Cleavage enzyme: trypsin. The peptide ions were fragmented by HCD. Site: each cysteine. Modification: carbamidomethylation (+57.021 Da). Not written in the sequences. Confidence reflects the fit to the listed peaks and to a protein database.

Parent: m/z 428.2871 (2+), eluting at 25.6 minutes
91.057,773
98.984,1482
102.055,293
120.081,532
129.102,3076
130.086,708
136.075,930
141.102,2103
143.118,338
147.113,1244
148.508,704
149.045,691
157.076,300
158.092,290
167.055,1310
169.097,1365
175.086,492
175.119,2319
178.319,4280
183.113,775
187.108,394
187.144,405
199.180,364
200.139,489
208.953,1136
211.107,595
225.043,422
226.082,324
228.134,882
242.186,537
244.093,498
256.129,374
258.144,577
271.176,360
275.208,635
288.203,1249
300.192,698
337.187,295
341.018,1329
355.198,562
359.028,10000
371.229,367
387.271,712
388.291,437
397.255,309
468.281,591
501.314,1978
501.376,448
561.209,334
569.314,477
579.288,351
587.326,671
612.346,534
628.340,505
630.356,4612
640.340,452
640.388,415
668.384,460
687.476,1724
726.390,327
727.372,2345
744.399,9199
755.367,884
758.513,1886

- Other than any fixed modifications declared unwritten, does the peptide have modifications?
  Modifications to report: none.

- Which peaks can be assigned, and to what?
  147.113 (y1 +K), 275.208 (y2 +K), 388.291 (y3 +L), 501.376 (y4 +L), 687.476 (y6 +SV), 758.513 (y7 +A), 169.097 (b2 +PA), 256.129 (b3 +S), 355.198 (b4 +V), 468.281 (b5 +L), 129.102 (y1-H2O), 130.086 (y1-NH3), 337.187 (b4-H2O), 141.102 (a2), 228.134 (a3)

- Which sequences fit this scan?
  PASVLLKK
Estimated confidence: firm, 99%